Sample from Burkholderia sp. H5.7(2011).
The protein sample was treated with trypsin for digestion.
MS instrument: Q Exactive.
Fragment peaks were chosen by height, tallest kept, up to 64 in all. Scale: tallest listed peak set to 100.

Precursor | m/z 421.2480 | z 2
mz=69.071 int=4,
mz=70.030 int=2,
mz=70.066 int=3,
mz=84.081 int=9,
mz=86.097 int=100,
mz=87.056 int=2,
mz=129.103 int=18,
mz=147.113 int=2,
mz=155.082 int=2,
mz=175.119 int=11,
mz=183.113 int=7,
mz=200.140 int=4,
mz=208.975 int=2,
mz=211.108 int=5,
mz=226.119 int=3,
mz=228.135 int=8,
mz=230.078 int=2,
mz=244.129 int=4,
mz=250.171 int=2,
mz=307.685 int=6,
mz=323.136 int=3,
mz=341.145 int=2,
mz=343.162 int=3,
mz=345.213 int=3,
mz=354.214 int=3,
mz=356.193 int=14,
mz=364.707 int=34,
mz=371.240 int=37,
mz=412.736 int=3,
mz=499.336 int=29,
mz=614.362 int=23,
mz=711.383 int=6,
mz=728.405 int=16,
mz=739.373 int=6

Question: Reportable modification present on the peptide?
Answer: No modifications to list.

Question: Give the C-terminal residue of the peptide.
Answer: Arginine, symbol R.

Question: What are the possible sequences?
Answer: INDKPVR
P(correct): 99%

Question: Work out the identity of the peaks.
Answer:
70.066: imm. P
84.081: imm. K-NH3
86.097: imm. L/I
87.056: imm. N
175.119: y1
200.140: a2
211.108: b2-NH3
228.135: b2
230.078: int ND
244.129: int DK
250.171: y4²⁺
307.685: y5²⁺
343.162: b3
354.214: y3-NH3
356.193: y6-NH3²⁺
364.707: y6²⁺
371.240: y3
412.736: precursor-NH3²⁺
499.336: y4
614.362: y5
711.383: y6-NH3
728.405: y6